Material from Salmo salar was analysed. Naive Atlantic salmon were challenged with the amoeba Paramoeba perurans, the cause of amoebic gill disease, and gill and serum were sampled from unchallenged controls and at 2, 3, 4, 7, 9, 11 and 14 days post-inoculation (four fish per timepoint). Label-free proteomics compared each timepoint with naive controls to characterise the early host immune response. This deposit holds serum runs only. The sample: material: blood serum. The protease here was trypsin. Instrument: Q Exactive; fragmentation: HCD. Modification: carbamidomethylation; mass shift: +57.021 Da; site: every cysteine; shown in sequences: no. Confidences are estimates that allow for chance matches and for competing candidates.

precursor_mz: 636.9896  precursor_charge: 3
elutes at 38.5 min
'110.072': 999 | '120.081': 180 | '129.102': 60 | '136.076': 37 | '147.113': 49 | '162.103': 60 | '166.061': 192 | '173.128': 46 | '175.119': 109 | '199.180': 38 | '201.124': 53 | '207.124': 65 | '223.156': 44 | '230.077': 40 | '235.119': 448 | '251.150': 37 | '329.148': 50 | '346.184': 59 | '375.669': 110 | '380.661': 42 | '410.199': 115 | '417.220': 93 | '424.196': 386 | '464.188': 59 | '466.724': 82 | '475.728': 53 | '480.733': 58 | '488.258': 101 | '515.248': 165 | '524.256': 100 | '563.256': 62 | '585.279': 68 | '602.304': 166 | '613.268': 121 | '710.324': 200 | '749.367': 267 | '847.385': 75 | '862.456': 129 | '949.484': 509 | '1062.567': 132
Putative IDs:
#1 PHNDVFHISIFNAAGNR (99%)
Elemental formula: C85H125N27O24; Backbone bonds with an ion: 13 of 16; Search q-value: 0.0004; Protein match: Complement C4 (LOC106573398, A0ABM3EVL7); Position in protein: 155-171; Protein's organism: Salmo salar; Neutral mass: 1907.947 Da; Order not fixed by the main ion series: P1-H2, N3-D4, G15-N16
Identified fragments:
- 110.072: imm H
- 120.081: imm F
- 173.128: IS-CO internal
- 175.119: y1
- 201.124: IS internal
- 207.124: a2
- 223.156: HI-CO internal
- 230.077: ND internal
- 235.119: b2
- 251.150: HI internal
- 329.148: NDV internal
- 346.184: y3
- 417.220: y4
- 424.196: b7²⁺
- 464.188: b4
- 480.733: b8²⁺
- 488.258: y5
- 515.248: b9-H2O²⁺
- 524.256: b9²⁺
- 563.256: b5
- 585.279: y6-NH3
- 602.304: y6
- 710.324: b6
- 749.367: y7
- 847.385: b7
- 862.456: y8
- 949.484: y9
- 1062.567: y10